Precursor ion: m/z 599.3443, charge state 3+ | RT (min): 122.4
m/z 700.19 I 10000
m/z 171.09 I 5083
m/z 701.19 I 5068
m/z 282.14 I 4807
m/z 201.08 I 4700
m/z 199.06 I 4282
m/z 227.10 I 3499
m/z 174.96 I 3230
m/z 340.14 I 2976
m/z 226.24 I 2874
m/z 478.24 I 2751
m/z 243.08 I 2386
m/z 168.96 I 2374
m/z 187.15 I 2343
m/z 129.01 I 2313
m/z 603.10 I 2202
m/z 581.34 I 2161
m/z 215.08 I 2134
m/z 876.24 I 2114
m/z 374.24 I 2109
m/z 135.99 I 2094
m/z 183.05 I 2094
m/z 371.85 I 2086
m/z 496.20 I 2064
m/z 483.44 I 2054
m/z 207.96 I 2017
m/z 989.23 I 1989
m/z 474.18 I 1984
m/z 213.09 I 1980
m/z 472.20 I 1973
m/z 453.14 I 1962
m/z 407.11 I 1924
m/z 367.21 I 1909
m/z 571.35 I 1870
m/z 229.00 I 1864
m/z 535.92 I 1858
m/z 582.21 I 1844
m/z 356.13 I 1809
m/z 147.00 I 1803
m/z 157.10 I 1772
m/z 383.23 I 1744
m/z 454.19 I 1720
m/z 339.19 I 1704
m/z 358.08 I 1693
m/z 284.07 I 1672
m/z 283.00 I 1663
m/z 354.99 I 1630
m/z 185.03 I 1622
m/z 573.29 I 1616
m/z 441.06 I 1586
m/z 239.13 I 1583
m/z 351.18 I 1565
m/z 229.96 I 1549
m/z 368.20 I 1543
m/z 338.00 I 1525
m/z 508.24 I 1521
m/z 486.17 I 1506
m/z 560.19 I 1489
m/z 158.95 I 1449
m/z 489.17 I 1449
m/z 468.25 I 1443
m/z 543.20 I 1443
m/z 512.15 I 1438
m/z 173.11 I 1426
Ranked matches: {"RPVLVLQNEALYPQR": 0.65, "VVPALITLSSDPEISVR": 0.10, "another sequence or form": 0.25}
More than one peptide fits the precursor and some of the fragments.
Assignments (best match): 282.14: y4++; 201.08: y3++; 174.96: y1; 226.24: a2; 135.99: imm(Y); 157.10: y1-H2O; 383.23: y3-NH3

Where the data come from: Sample origin: Homo sapiens. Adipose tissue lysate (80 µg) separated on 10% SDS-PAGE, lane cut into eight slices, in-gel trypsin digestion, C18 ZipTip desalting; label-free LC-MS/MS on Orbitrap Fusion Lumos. Experimental condition: run type: fraction series; material: subcutaneous adipose tissue; fraction: gel slice 1. Enzyme: trypsin. Spectra from Orbitrap Fusion Lumos. Low-resolution MS/MS; allow 0.5 m/z on fragment masses.